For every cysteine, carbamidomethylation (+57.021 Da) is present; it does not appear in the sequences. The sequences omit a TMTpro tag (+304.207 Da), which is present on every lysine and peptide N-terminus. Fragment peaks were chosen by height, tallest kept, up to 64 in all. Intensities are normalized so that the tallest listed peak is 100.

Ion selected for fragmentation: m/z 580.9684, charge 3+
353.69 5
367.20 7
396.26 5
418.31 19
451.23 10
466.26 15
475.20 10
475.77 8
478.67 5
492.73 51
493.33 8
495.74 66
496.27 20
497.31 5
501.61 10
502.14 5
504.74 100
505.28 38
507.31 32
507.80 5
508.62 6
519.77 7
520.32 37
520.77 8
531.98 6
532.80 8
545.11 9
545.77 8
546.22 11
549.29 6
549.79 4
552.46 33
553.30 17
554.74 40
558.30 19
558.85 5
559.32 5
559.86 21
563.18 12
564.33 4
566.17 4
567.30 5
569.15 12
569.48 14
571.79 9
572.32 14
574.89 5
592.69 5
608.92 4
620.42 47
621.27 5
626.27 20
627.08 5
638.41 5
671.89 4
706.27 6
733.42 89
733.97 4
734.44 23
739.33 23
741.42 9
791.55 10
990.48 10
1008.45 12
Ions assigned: 466.26 (y3 +YQR); 626.27 (y4 +C); 739.33 (y5 +L); 1008.45 (y8 +PTA); 504.74 (y8++); 505.28 (b2 +AE); 620.42 (b3 +D); 733.42 (b4 +I); 558.30 (b8++); 638.41 (b9++ +C); 990.48 (y8-H2O); 552.46 (y9-H2O++); 492.73 (b7-H2O++); 549.29 (b8-H2O++); 621.27 (b3 13C); 627.08 (y4 13C)
Top candidate: AEDIPTALCYQR
Posterior probability: 0.99
PTMs: only the fixed ones
Theoretical neutral mass: 1739.8837 Da
Share of listed intensity explained: 46%
Bond coverage: 6 of 11
From protein: Transglutaminase-like enzyme, putative cysteine protease (KY5_0902c, A0A291Q2D4)
Position in protein: 95-106
Species: Streptomyces formicae
Residues the ladder does not order: A1-E2, P5-A7, Y10-R12

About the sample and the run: The sample material stems from Streptomyces formicae. The sample: material: whole-cell biomass; medium: SFM agar; time: 5 days growth. The protein sample was treated with trypsin for digestion. Acquisition: CID on Orbitrap Eclipse. Fragment m/z values are accurate only to about 0.5.